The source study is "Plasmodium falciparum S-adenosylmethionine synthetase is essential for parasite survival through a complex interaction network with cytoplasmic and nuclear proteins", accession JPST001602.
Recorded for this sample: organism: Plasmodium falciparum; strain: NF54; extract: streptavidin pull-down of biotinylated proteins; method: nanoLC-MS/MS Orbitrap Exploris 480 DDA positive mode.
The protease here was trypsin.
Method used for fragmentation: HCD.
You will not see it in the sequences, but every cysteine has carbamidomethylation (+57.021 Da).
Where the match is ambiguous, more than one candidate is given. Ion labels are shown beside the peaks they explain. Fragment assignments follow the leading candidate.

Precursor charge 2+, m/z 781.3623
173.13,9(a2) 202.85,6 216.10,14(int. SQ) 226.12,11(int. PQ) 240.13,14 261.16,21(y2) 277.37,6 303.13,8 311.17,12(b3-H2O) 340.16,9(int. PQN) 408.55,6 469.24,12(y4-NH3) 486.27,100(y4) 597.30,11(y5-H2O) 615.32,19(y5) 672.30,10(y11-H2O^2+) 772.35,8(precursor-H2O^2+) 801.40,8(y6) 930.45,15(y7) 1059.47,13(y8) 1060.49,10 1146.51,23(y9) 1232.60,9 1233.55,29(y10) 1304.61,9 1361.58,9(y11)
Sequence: ISQSSEEWEPQNK
How sure: 0.99
Bond coverage: 9 of 12
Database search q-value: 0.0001
Order not fixed by the main ion series: I1-S2, P10-Q11, N12-K13